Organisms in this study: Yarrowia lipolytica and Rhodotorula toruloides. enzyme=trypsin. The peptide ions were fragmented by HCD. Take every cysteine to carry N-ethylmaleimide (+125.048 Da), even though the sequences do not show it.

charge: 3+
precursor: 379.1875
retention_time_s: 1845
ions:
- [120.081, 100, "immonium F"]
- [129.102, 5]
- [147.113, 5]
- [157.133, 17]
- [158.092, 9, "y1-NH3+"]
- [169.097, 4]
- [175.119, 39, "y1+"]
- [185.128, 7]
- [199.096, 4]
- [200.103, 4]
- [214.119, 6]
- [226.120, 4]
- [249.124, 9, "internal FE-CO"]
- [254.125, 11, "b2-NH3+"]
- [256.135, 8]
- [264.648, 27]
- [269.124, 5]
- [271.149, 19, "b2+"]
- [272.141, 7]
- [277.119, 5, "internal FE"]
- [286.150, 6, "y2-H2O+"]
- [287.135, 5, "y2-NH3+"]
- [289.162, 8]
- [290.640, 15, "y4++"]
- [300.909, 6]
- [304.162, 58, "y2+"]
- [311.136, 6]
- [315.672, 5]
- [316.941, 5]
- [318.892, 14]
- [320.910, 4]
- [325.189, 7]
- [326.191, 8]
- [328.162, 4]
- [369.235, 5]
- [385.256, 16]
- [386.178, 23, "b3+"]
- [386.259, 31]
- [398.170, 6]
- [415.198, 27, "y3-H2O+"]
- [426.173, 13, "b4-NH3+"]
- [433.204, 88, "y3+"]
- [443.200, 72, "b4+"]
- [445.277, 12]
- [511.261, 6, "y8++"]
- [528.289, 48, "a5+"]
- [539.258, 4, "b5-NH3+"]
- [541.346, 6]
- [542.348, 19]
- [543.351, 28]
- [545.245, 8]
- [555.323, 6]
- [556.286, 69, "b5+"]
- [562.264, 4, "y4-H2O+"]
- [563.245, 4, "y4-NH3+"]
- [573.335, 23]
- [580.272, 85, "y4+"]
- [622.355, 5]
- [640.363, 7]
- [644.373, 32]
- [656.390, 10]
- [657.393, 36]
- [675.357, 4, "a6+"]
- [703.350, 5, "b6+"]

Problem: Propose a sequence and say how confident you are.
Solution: NRDGLFEER (very high, 99%)

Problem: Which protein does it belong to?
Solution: RHTO0S09e05446g1_1 (RHTO0S_09e05446g, A0A061B9H5, Rhodotorula toruloides), residues 253 to 261 (other genes whose proteins hold it: 2).